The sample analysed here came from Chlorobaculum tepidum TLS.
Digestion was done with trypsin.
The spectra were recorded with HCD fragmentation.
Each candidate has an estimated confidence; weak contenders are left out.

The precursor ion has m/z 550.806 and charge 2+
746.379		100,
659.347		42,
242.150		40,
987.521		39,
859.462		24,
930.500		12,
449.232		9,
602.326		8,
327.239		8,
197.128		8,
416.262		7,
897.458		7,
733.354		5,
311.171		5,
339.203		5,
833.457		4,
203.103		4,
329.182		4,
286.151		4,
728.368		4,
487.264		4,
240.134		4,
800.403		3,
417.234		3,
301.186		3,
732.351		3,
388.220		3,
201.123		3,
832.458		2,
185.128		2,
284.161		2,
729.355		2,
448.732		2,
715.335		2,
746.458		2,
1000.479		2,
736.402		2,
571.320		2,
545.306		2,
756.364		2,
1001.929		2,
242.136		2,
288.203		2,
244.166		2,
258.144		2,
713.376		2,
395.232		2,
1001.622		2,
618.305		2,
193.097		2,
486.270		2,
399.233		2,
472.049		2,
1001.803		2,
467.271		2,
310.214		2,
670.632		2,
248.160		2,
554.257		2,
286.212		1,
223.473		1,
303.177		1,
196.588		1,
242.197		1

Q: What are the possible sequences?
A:
  IGALSGGELQR 99%

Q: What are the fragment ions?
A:
185.128	internal AL
201.123	internal LS
240.134	internal LSG-H2O
242.150	b3
258.144	internal LSG
286.151	y2-NH3
303.177	y2
329.182	internal GALS
399.233	y3-NH3
416.262	y3
545.306	y4
602.326	y5
659.347	y6
728.368	y7-H2O
729.355	y7-NH3
746.379	y7
859.462	y8
930.500	y9
987.521	y10

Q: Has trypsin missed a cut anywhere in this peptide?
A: There are none.

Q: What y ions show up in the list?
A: y2, y3, y4, y5, y6, y7, y8, y9 and y10.